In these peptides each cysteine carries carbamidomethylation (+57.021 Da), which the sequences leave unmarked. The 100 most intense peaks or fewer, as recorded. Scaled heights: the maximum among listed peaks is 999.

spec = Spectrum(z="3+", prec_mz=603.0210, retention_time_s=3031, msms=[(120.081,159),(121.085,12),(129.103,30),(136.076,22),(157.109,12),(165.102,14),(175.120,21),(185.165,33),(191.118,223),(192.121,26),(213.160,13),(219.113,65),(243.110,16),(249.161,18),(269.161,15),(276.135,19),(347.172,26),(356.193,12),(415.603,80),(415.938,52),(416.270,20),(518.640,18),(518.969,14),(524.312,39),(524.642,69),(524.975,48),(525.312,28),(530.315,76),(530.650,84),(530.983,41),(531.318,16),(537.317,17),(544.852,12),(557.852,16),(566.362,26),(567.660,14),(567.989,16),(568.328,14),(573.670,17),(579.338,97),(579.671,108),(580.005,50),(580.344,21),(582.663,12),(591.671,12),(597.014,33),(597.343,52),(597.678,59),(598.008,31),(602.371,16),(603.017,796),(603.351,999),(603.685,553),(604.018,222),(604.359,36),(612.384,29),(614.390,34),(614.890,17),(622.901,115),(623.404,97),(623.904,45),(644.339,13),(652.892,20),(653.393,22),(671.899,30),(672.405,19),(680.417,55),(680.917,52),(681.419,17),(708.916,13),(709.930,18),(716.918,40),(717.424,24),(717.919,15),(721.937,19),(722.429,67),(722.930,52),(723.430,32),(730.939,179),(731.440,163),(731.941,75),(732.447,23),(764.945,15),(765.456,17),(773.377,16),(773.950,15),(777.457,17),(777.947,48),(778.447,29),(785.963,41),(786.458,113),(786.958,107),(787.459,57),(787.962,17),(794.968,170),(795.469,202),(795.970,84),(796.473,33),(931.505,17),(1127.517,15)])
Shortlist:
* AFQTDLYLLRLRAAR (99%)
Mods: none | Formula: C82H135N25O21 | Theoretical neutral mass: 1806.0264 Da | Backbone bonds with an ion: 7 of 14 | Protein: BBSome complex member BBS1 (BBS1, Q8NFJ9) | Observed mass: 1806.041 Da | Stretches of unproven order: Y7-A14
Labelled peaks: y1 = 175.12 | y9^2 = 566.36 | y10^2 = 622.90 | y11^2 = 680.42 | y12^2 = 730.94 | y13^2 = 794.97 | y13^3 = 530.32 | y14^3 = 579.34 | b2 = 219.11 | b3 = 347.17 | y1-18 = 157.11 | y9-17^2 = 557.85 | y10-17^2 = 614.39 | y11-17^2 = 671.90 | y12-18^2 = 721.94 | y12-17^2 = 722.43 | y13-18^2 = 785.96 | y13-17^2 = 786.46 | a2 = 191.12 | precursor-18^3 = 597.01 | precursor-17^3 = 597.34 | precursor^3 = 603.02 | int FQ = 276.14 | imm. F = 120.08 | imm. Y = 136.08 | imm. F+i = 121.09 | a2+i = 192.12 | y13^3+i = 530.65 | y13^3+2i = 530.98 | y13^3+3i = 531.32 | y14^3+i = 579.67 | y14^3+2i = 580.01 | y14^3+3i = 580.34 | precursor-17^3+i = 597.68 | precursor-17^3+2i = 598.01 | precursor^3+i = 603.35 | precursor^3+2i = 603.69 | precursor^3+3i = 604.02 | y10-17^2+i = 614.89 | y10^2+i = 623.40 | y10^2+2i = 623.90 | y11-17^2+i = 672.41 | y11^2+i = 680.92 | y11^2+2i = 681.42 | y12-17^2+i = 722.93 | y12-17^2+2i = 723.43 | y12^2+i = 731.44 | y12^2+2i = 731.94 | y12^2+3i = 732.45 | y13-17^2+i = 786.96 | y13-17^2+2i = 787.46 | y13-17^2+3i = 787.96 | y13^2+i = 795.47 | y13^2+2i = 795.97 | y13^2+3i = 796.47

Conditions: Species: Homo sapiens. Protease used: trypsin. Fragmentation: HCD.